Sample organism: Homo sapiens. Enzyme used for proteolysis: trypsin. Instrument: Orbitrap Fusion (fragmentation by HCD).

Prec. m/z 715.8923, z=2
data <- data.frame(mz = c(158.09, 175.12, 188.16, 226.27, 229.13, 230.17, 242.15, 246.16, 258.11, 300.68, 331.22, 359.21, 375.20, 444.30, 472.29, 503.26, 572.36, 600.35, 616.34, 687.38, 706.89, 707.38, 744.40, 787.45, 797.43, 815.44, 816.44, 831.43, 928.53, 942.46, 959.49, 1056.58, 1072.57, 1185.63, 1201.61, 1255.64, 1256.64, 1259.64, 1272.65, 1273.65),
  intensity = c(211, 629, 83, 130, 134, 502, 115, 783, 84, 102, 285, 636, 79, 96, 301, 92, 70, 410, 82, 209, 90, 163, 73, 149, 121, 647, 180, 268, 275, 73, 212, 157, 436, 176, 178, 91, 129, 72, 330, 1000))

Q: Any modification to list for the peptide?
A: Yes. Present: a TMT 6/10/11-plex tag on the N-terminus.

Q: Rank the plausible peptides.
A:
1. [+229.1629]-ELQSQIQEAR: 0.99

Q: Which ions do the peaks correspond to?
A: {"158.09": "y1-NH3", "175.12": "y1", "229.13": "y2-NH3", "230.17": "tag ion", "242.15": "int(LQ)", "246.16": "y2", "258.11": "int(QE)", "331.22": "a1", "359.21": "b1", "375.20": "y3", "444.30": "a2", "472.29": "b2", "503.26": "y4", "572.36": "a3", "600.35": "b3", "616.34": "y5", "687.38": "b4", "706.89": "precursor-H2O^2", "707.38": "precursor-NH3^2", "744.40": "y6", "787.45": "a5", "797.43": "b5-H2O", "815.44": "b5", "831.43": "y7", "928.53": "b6", "942.46": "y8-NH3", "959.49": "y8", "1056.58": "b7", "1072.57": "y9", "1185.63": "b8"}

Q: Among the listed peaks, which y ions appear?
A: y1, y2, y3, y4, y5, y6, y7, y8 and y9.

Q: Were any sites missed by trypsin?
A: No missed cleavages.

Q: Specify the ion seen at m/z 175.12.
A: The ion y1 gives the peak at m/z 175.12; it corresponds to the last residue (R), charge 1+.

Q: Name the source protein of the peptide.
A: Dolichol-phosphate mannosyltransferase subunit 3 (DPM3, Q9P2X0), residues 73 to 82.